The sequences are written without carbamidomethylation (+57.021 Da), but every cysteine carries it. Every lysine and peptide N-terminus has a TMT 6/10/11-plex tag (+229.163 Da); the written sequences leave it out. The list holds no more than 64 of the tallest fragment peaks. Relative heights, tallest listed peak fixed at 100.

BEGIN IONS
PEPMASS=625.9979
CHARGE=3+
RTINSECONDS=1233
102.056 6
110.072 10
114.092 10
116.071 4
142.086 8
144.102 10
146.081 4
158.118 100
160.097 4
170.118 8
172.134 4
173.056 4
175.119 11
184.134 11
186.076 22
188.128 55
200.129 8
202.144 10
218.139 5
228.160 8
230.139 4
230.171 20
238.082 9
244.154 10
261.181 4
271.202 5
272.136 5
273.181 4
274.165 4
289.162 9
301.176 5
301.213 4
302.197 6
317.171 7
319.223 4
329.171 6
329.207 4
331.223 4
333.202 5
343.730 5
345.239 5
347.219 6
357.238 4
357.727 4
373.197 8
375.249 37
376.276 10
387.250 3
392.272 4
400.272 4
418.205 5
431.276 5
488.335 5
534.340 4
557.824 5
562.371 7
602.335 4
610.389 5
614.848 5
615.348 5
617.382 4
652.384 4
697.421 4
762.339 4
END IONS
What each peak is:
  102.06 imm(E)
  175.12 y1+
  230.17 cleaved tag
  272.14 y2-NH3+
  289.16 y2+
  357.73 b4++
  418.21 y3+
  557.82 b8++
  610.39 b3-NH3+
  614.85 b9++
  615.35 b9++ isotope
  697.42 b4-NH3+
  762.34 y6+
Likeliest peptide: RLQSIGTENTEENR
Probability correct: 90%
Next best: none in contention
PTMs: only the fixed ones
Calculated mass: 1874.9649 Da
Matched intensity: 15%
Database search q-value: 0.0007
Order not shown by the fragments: R1-S4, I5-E8, T10-E11

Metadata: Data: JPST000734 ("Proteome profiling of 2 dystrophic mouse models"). The sample originates from Mus musculus. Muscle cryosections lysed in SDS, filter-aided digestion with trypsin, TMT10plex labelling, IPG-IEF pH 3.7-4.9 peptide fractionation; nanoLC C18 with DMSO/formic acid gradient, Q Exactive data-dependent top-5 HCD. Experimental condition: strain: C57BL/6 background; material: tibialis anterior muscle; health: mixed: healthy and Duchenne muscular dystrophy models; time: 16 weeks of age; multiplexed genotypes: wild type, mdx, mdx52 (3 mice each); fraction: IEF fraction 62. Digest: trypsin. The measurements used Q Exactive as the mass spectrometer and HCD for fragmentation.